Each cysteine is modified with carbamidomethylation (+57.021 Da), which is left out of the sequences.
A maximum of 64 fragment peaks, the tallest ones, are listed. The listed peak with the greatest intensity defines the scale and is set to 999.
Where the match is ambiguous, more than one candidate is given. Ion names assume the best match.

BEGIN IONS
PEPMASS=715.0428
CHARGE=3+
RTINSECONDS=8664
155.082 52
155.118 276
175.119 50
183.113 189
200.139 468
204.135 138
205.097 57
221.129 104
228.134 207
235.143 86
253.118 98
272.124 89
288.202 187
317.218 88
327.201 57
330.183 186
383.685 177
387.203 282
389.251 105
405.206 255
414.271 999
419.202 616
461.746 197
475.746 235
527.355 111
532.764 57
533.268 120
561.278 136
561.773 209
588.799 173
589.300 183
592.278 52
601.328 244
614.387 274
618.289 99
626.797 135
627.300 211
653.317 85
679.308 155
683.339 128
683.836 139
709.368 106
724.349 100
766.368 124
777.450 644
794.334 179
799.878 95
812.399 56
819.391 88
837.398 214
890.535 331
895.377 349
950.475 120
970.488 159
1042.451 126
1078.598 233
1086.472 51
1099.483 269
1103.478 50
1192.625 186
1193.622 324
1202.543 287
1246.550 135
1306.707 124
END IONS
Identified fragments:
- internal-PG, 155.082
- internal-IN-CO, 200.139
- internal-IN, 228.134
- y3, 317.218
- b6++, 383.685
- y4, 414.271
- b7++, 419.202
- b8++, 475.746
- y5, 527.355
- b9++, 532.764
- b9++ iso1, 533.268
- b10++, 561.278
- y6, 614.387
- b11-NH3++, 618.289
- b11++, 626.797
- b11++ iso1, 627.300
- b12++, 683.339
- b12++ iso1, 683.836
- b6, 766.368
- y7, 777.450
- b14-NH3++, 799.878
- b7-H2O, 819.391
- b7, 837.398
- y8, 890.535
- b8, 950.475
- y10, 1078.598
Putative peptide: KSHEFHAINGMIYSLPGLK selected as M+1
Confidence: possible, 50%
Also possible: KSHEFHAIN[+0.9840]GMIYSLPGLK - possible, 40%
The extra dalton could be deamidation or an isotope peak.
Protein match: Coagulation factor V (F5, P12259)
Organism: Homo sapiens

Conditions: The analysed material came from Homo sapiens. Conditions of this sample: material: peripheral blood mononuclear cell nuclear extract; treatment: none (nuclear proteome); extract: nuclear extract, FASP digest; method: label-free, SAX fractionation; fraction: SAX pH 5. The peptides come from proteins digested with trypsin. Fragmentation method: HCD.